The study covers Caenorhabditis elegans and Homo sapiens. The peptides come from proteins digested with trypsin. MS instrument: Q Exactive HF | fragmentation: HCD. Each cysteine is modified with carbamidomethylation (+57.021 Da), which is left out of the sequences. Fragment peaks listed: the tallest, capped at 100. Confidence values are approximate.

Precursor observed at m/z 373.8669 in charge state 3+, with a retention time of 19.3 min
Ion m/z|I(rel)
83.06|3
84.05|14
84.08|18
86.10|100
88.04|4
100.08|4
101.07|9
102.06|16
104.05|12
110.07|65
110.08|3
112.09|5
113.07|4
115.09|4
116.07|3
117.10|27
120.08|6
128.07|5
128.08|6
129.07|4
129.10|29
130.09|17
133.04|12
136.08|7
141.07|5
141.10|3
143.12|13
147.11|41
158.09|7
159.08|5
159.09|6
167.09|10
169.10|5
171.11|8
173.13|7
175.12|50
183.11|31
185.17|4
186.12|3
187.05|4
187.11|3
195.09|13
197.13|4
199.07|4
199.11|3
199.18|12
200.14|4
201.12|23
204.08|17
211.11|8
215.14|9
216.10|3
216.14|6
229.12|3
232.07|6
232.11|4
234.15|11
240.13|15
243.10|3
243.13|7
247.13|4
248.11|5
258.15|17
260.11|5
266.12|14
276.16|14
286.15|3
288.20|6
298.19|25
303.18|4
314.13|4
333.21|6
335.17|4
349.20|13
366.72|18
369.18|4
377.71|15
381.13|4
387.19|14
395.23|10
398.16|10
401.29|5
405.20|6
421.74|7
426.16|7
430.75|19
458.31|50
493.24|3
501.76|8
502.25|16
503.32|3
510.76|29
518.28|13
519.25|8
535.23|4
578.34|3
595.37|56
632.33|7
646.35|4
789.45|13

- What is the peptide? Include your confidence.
  VCAGHHGLIR, probability 0.99

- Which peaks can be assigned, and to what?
  L/I immonium	86.10
internal AG-CO	101.07
H immonium	110.07
R-NH3 immonium	112.09
internal AG	129.07
C(cam) immonium	133.04
internal GL-CO	143.12
y1-NH3	158.09
internal GH-CO	167.09
internal GL	171.11
y1	175.12
internal GH	195.09
internal CA-CO	204.08
internal CA	232.07
a2	232.11
b2	260.11
internal AGH	266.12
y2	288.20
y5^2+	298.19
y6^2+	366.72
y3	401.29
internal CAGH	426.16
y8^2+	430.75
y4	458.31
y9-NH3^2+	502.25
y9^2+	510.76
y5-NH3	578.34
y5	595.37
y7	789.45

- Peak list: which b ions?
  b2.

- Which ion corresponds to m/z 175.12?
  mz=175.12; ion=y1; description=the last residue (R), charge 1+